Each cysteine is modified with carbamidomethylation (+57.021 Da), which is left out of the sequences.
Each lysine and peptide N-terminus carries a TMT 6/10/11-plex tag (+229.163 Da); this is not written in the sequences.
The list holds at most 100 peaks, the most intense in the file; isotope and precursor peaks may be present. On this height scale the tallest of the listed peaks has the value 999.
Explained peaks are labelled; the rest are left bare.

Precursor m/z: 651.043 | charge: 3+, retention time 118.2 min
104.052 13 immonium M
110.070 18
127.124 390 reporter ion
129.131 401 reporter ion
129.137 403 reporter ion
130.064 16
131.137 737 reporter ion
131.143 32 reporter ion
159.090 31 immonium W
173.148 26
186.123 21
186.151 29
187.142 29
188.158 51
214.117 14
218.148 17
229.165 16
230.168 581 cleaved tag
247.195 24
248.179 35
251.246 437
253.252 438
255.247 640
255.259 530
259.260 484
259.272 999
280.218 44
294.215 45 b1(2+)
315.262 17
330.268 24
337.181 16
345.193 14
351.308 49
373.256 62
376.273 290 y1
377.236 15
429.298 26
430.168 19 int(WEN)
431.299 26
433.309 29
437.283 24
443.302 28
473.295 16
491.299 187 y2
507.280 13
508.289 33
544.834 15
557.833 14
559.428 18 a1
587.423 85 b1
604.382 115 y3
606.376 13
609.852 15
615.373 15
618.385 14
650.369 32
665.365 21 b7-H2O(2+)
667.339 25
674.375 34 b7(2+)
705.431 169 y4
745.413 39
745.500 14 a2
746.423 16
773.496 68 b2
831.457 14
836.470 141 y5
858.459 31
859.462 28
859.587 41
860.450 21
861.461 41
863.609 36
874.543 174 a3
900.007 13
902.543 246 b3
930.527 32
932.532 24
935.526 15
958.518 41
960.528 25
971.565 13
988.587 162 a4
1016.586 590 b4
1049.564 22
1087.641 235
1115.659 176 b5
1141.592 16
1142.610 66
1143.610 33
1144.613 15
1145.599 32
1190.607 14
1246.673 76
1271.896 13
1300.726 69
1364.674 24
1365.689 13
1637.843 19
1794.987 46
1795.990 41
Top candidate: KWENVMTIDK - moderate or KWENVMTLDK - very low
These differ only by I and L, which have the same mass.

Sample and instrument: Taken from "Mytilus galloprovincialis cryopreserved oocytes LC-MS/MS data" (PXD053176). The sample is from Mytilus galloprovincialis. Sample details: material: oocytes; multiplexed conditions: seawater control, DMSO 1.5 M, ethylene glycol 1.5 M, each cryoprotectant with flash freezing or monitored slow freezing; fraction: 7. The protease used was trypsin. MS instrument: LTQ Orbitrap Elite.